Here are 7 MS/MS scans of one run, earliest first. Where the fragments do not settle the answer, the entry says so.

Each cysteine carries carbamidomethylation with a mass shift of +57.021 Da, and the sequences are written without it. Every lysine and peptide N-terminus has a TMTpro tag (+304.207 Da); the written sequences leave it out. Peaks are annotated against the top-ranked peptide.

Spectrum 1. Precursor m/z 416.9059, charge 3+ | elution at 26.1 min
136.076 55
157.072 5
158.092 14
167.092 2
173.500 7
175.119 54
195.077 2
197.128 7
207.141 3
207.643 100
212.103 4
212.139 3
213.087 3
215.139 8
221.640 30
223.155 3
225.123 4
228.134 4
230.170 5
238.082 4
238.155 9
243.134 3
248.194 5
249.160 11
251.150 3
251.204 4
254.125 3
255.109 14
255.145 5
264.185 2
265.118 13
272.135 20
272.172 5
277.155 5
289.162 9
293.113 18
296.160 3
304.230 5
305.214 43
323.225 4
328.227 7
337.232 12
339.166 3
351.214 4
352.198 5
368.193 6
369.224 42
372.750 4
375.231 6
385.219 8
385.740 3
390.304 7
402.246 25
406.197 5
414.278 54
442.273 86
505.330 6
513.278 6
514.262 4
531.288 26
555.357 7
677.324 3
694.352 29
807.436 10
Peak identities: b(1) 442.273 | Y immonium 136.076 | y(1) 175.119 | a(1) 414.278 | whole tag 305.214 | b(1)²⁺ 221.640 | y(5) 694.352 | y(4) 531.288 | y(3) 402.246 | y(2)-NH3 272.135 | int YE 293.113 | y(1)-NH3 158.092 | int YE-CO 265.118 | int LY-CO 249.160 | y(6) 807.436 | y(2) 289.162 | int EL-CO 215.139 | y(3)-NH3 385.219 | b(2) 555.357 | y(4)-H2O 513.278 | int LY 277.155 | int LYE 406.197 | int LN 228.134 | int EL-H2O 225.123 | y(4)-NH3 514.262 | y(5)-NH3 677.324 | y(5)-NH3²⁺ 339.166 | int EL 243.134
Matches:
#1 HLYELNR, 95%
PTMs: only the fixed ones
Formula: C50[13C]7H90N14[15N]2O15
Matched intensity: 64%
Backbone bonds with an ion: 6 of 6

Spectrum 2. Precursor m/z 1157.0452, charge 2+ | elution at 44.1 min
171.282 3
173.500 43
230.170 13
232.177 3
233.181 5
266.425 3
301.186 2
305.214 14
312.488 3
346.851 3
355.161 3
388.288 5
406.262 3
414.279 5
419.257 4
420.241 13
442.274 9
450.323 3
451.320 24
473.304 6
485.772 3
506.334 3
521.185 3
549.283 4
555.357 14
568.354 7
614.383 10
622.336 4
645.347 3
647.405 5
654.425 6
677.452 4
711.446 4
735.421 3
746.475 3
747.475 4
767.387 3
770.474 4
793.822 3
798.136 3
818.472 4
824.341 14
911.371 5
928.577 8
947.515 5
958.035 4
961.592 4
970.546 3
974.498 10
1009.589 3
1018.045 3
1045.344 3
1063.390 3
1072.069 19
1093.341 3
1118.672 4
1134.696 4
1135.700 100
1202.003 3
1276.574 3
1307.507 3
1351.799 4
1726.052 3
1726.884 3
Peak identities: y(1) 451.320 | whole tag 305.214 | b(4) 824.341 | b(1) 420.241 | y(2) 614.383 | y(5) 947.515 | b(5) 911.371 | b(2) 549.283 | y(4) 818.472
Matches:
#1 DECDSPEQTEGFYK, 95%
PTMs: only the fixed ones
Formula: C87[13C]14H151N19[15N]4O36S
Matched intensity: 20%
Backbone bonds with an ion: 8 of 13

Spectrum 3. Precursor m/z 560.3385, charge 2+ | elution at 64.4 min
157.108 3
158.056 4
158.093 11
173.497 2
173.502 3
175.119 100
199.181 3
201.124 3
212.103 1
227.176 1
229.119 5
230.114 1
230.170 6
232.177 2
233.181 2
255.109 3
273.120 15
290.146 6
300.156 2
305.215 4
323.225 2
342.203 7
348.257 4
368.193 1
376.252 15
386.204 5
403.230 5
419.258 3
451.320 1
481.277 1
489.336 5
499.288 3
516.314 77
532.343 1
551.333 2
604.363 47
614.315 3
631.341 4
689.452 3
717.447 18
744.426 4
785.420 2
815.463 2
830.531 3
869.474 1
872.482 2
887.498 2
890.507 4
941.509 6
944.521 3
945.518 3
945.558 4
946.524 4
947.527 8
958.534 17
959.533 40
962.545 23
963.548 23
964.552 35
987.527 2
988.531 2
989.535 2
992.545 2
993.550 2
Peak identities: y(1) 175.119 | y(4) 516.314 | b(3) 604.363 | b(4) 717.447 | b(1) 376.252 | y(2)-NH3 273.120 | y(1)-NH3 158.093 | int LDL 342.203 | y(2) 290.146 | y(3)-NH3 386.204 | y(3) 403.230 | b(2) 489.336 | int LD 229.119 | whole tag 305.215 | y(5) 631.341 | b(6) 945.558 | a(1) 348.257 | y(6) 744.426 | y(4)-NH3 499.288 | y(5)-NH3 614.315 | int LL-CO 199.181 | b(5) 830.531 | a(4) 689.452 | y(1)-H2O 157.108 | int LD-CO 201.124 | precursor-H2O²⁺ 551.333 | int LL 227.176
Matches:
#1 ALDLLDR, 80%
#2 AIDILDR, 10%
The I/L forms fit the peaks equally well.

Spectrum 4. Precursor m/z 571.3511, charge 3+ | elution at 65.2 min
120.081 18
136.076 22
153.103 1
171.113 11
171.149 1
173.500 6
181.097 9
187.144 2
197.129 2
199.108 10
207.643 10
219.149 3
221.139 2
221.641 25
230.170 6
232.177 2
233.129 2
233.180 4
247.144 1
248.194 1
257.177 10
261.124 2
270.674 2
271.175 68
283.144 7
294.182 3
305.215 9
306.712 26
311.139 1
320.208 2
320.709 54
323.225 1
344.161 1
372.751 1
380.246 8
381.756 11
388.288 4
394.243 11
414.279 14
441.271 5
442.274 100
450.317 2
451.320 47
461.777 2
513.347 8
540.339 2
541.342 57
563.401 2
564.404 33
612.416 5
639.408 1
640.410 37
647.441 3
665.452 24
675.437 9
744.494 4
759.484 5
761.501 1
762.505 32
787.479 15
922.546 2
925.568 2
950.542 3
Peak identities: b(1) 442.274 | b(2)²⁺ 271.175 | b(2) 541.342 | b(3)²⁺ 320.709 | y(1) 451.320 | b(3) 640.410 | y(2) 564.404 | y(4) 762.505 | b(1)²⁺ 221.641 | y(3) 665.452 | Y immonium 136.076 | F immonium 120.081 | b(4) 787.479 | a(1) 414.279 | b(4)²⁺ 394.243 | int PT-CO 171.113 | y(4)²⁺ 381.756 | int PT 199.108 | whole tag 305.215 | int PT-H2O 181.097 | a(2) 513.347 | int FY-CO 283.144 | a(4) 759.484 | a(3) 612.416 | y(4)-H2O 744.494 | y(3)-H2O 647.441 | b(5) 950.542 | int VF-CO 219.149 | a(5) 922.546 | y(5) 925.568 | int YP 261.124 | int YP-CO 233.129 | int VF 247.144 | int FY 311.139 | y(4)-H2O²⁺ 372.751
Matches:
#1 HVVFYPTLK, 99%
PTMs: only the fixed ones
Formula: C71[13C]14H132N14[15N]4O18
Matched intensity: 85%
Backbone bonds with an ion: 8 of 8

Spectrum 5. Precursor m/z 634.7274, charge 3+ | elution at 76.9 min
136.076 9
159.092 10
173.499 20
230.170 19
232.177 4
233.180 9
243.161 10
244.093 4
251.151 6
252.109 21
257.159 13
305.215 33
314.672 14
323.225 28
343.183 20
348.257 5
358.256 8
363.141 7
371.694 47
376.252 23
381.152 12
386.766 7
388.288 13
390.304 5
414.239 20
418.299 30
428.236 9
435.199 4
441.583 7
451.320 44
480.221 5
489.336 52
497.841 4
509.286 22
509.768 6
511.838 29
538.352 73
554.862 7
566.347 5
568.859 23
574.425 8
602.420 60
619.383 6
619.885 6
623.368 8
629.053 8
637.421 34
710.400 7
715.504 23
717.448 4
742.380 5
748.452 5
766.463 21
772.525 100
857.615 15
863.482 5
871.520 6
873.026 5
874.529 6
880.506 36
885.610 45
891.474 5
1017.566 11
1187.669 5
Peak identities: b(5) 772.525 | y(2) 538.352 | b(3) 602.420 | b(2) 489.336 | b(6) 885.610 | y(1) 451.320 | y(5) 880.506 | y(3) 637.421 | whole tag 305.215 | b(1) 418.299 | b(7)²⁺ 511.838 | b(8)²⁺ 568.859 | b(4) 715.504 | y(6)²⁺ 509.286 | y(4) 766.463 | int HN 252.109 | a(6) 857.615 | int HNE 381.152 | y(6) 1017.566 | precursor-NH3³⁺ 629.053 | a(3) 574.425 | int HNE-H2O 363.141 | int IH 251.151 | y(4)-H2O 748.452 | int HNEV 480.221 | y(5)-NH3 863.482 | a(1) 390.304 | y(8) 1187.669 | int NE 244.093
Matches:
#1 LAILGIHNEVSK, 99%
PTMs: only the fixed ones
Formula: C74[13C]14H150N18[15N]4O23
Matched intensity: 66%
Backbone bonds with an ion: 11 of 11

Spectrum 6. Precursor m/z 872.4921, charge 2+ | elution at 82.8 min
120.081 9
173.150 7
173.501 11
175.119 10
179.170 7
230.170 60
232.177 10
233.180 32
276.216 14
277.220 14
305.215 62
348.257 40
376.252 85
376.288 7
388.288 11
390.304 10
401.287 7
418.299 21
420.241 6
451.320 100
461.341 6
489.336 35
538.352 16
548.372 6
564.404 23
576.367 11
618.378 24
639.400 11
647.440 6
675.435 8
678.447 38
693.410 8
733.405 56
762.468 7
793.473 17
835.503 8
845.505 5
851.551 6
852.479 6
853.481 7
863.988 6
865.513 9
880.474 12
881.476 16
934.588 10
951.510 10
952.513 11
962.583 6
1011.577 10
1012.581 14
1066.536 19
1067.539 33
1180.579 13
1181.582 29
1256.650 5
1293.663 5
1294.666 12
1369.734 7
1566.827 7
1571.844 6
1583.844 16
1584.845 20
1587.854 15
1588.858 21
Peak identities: y(1) 451.320 | b(1) 376.252 | whole tag 305.215 | b(4) 733.405 | a(1) 348.257 | y(3) 678.447 | b(2) 489.336 | b(3) 618.378 | y(2) 564.404 | b(7) 1066.536 | y(4) 793.473 | b(8) 1180.579 | b(5) 880.474 | b(6) isotope 952.513 | y(6) 1011.577 | b(6) 951.510 | F immonium 120.081 | a(5) isotope 853.481 | a(2) 461.341 | a(5) 852.479 | b(9) 1293.663
Matches:
#1 ALEDFADNIK, 99%
PTMs: only the fixed ones
Formula: C66[13C]14H128N14[15N]4O24
Matched intensity: 52%
Backbone bonds with an ion: 9 of 9

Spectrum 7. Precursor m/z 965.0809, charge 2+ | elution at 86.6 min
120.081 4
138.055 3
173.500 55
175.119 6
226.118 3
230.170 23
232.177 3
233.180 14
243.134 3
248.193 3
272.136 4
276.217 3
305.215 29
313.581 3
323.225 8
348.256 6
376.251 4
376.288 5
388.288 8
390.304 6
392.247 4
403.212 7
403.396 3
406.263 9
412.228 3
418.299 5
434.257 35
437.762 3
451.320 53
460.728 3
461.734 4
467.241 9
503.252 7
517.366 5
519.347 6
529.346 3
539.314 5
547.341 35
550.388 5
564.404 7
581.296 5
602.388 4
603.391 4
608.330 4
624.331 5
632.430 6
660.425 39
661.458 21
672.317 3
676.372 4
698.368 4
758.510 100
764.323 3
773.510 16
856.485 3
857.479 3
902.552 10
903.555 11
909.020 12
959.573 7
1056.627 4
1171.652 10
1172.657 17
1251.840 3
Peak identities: y(4) 758.510 | y(1) 451.320 | b(3) 660.425 | b(1) 434.257 | b(2) 547.341 | whole tag 305.215 | y(3) 661.458 | b(4) 773.510 | b(5) isotope 903.555 | b(8) 1171.652 | b(5) 902.552 | a(1) 406.263 | b(6) 959.573 | y(2) 564.404 | a(2) 519.347 | a(3) 632.430 | b(7) 1056.627 | int LE 243.134
Matches:
#1 ELILEGPDPPLK, 99%
PTMs: only the fixed ones
Formula: C77[13C]14H151N15[15N]4O25
Matched intensity: 57%
Backbone bonds with an ion: 11 of 11

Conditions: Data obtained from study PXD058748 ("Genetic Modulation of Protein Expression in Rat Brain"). Taxon: Rattus norvegicus. Digested with trypsin. Instrument = Orbitrap Fusion; fragmentation = HCD.